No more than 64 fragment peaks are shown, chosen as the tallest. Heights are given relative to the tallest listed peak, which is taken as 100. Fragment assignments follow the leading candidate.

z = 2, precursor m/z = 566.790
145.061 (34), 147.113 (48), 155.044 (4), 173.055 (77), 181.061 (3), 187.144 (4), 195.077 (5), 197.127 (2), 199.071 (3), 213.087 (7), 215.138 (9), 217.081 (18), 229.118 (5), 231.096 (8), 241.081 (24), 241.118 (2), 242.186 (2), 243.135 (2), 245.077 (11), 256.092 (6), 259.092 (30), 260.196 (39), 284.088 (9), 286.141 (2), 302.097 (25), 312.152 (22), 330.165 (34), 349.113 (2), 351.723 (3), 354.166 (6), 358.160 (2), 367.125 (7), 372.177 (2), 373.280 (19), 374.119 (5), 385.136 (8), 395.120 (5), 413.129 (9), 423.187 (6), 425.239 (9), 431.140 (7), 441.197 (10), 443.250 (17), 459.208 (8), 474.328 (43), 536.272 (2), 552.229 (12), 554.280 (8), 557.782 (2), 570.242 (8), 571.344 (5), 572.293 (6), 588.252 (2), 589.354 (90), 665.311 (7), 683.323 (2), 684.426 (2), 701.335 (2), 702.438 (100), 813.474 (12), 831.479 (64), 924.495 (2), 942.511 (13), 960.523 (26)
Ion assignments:
m/z 702.44: y6
m/z 589.35: y5
m/z 173.06: b2
m/z 831.48: y7
m/z 147.11: y1
m/z 474.33: y4
m/z 260.20: y2
m/z 145.06: a2
m/z 330.17: int LDT
m/z 259.09: int EE
m/z 960.52: y8
m/z 302.10: b3
m/z 241.08: int EE-H2O
m/z 312.15: int LDT-H2O
m/z 373.28: y3
m/z 217.08: int DT
m/z 443.25: int LDTL
m/z 942.51: y8-H2O
m/z 813.47: y7-H2O
m/z 245.08: int DE
m/z 413.13: b4-H2O
m/z 215.14: int TL
m/z 284.09: b3-H2O
m/z 231.10: int EE-CO
m/z 459.21: int ELDT
m/z 431.14: b4
m/z 354.17: int EEL-H2O
m/z 571.34: y5-H2O
m/z 229.12: int LD
m/z 374.12: int DEE
m/z 187.14: int TL-CO
m/z 155.04: b2-H2O
m/z 351.72: y6 2+
m/z 199.07: int DT-H2O
m/z 557.78: parent-H2O 2+
m/z 684.43: y6-H2O
m/z 242.19: y2-H2O
m/z 372.18: int EEL
m/z 197.13: int TL-H2O
m/z 243.14: int EL
m/z 358.16: int ELD
ID: GDEELDTLIK
Est. probability: 99%
Close rivals: n/a
Monoisotopic mass: 1131.5659 Da; Matched intensity: 87%; Bonds covered: 8 of 9; Residues whose order the peaks leave open: G1-D2

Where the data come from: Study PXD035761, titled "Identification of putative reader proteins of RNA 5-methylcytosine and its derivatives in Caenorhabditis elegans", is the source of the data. Organism: Caenorhabditis elegans. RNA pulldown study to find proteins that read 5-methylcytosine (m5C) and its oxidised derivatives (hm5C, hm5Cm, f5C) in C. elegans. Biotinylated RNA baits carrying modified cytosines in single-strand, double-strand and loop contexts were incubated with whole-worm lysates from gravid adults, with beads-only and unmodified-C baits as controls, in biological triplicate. Experimental condition: material: whole worm lysate, RNA bait pulldown; time: gravid adult; medium: NGM plates with E. coli HB101. Digested with trypsin. These spectra were measured on Q Exactive. Fragment m/z values are singly charged equivalents where a charge could be assigned, and as recorded otherwise.